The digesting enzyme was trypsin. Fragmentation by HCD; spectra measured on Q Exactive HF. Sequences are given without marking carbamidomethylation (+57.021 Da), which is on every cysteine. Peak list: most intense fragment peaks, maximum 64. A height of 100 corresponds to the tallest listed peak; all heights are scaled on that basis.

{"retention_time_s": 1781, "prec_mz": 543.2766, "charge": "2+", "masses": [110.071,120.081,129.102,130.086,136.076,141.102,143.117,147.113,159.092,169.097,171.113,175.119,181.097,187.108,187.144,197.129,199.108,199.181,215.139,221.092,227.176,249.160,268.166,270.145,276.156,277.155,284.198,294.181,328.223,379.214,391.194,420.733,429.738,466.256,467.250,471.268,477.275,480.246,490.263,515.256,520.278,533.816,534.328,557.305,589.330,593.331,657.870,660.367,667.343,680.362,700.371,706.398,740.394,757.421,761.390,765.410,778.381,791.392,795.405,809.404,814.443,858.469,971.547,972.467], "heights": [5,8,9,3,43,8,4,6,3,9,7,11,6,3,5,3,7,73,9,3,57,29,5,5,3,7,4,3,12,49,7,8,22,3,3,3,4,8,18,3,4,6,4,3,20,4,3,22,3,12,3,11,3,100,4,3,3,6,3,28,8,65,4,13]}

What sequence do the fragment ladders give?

The precursor's neutral mass is 1084.539 Da, given m/z 543.2766 and charge 2+.

The y series goes from the C-terminus, and its starting value is water plus a proton (19.018):
y1 147.113: +128.095 = K
y2 276.156: +129.043 = E
y4 480.246: +204.090 = tentatively F + G, order unknown
y5 593.331: +113.085 = L/I
y6 680.362: +87.031 = S
y7 809.404: +129.042 = E
y8 972.467: +163.063 = Y
What remains between the final y ion and the whole peptide (MH+)? 113.08 = L/I

What the steps support is LYESL[gap 204.090]EK; they leave the rest open. I and L are not distinguished.

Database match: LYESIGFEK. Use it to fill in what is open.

Gap 204.090 -> GF (204.090)
Calculated mass 1084.544 Da; observed 1084.539 Da.

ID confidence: 0.90
Identified fragments: 120.08: imm(F), 129.10: y1-18, 130.09: y1-17, 136.08: imm(Y), 147.11: y1, 249.16: a2, 276.16: y2, 277.16: b2, 480.25: y4, 593.33: y5, 680.36: y6, 791.39: y7-18, 809.40: y7, 972.47: y8
Likely also present: LITPAVVSER [z=2] - 175.12: y1, 227.18: b2, 328.22: b3, 391.19: y3, 490.26: y4, 589.33: y5, 660.37: y6, 757.42: y7, 858.47: y8, 971.55: y9